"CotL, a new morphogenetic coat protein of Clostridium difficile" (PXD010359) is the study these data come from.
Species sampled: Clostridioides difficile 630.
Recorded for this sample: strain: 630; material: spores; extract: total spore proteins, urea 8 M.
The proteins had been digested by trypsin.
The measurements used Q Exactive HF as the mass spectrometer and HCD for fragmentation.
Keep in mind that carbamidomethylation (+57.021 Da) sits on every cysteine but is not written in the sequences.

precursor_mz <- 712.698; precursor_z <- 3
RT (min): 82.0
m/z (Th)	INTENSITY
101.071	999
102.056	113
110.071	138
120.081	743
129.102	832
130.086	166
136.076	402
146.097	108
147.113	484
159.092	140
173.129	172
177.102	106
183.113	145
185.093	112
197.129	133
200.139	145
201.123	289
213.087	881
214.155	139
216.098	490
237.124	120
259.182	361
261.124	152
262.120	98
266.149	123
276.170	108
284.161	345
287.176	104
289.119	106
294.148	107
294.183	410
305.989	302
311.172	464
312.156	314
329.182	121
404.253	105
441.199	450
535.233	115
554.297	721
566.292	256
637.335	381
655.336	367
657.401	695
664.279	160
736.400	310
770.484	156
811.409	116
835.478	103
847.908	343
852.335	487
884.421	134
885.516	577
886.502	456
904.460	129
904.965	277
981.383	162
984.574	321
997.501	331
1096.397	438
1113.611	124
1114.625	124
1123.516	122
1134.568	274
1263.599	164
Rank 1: ISQIGFNIEHLNDTPYFK, probability 0.99
PTMs: none
Chemical formula: C99H146N24O29
Intensity explained: 49%
Bond coverage: 11 of 17
Matched peaks: Q immonium = 101.071, E immonium = 102.056, H immonium = 110.071, F immonium = 120.081, y1-18 = 129.102, y1-17 = 130.086, Y immonium = 136.076, y1 = 147.113, a2 = 173.129, b2-18 = 183.113, b2 = 201.123, y2-18 = 276.170, y2 = 294.183, b3-18 = 311.172, b3-17 = 312.156, b3 = 329.182, y4 = 554.297, y5-18 = 637.335, y5 = 655.336, y14^2+ = 847.908, y7 = 884.421, y15^2+ = 904.460, y15^2+ isotope = 904.965, y8 = 997.501, y9 = 1134.568, y10 = 1263.599